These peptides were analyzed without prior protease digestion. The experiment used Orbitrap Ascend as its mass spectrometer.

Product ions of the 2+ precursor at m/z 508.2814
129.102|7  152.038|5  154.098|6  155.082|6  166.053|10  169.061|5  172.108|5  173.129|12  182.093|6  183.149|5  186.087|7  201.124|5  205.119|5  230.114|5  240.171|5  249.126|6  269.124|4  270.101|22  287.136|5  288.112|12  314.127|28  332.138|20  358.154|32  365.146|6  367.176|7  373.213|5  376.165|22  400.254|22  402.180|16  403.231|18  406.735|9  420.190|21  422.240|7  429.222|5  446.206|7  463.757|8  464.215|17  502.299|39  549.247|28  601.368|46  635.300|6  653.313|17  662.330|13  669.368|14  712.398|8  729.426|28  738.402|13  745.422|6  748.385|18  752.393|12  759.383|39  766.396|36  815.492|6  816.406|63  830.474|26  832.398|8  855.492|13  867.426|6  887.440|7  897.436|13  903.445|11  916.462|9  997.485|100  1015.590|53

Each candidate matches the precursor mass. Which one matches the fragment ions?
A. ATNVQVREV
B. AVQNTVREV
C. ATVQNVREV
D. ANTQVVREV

Final answer: D, ANTQVVREV. Count of matched b and y ions: 5 for A, 2 for B, 3 for C and 7 for D.

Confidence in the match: 99%
Peak identities: {"y3 +REV": 403.231, "y4 +V": 502.299, "y5 +V": 601.368, "y6 +Q": 729.426, "y7 +T": 830.474, "b2 +AN": 186.087, "b3 +T": 287.136, "y6-NH3": 712.398, "y7-H2O++": 406.735, "y8-H2O++": 463.757, "b2-NH3": 169.061, "b3-H2O": 269.124}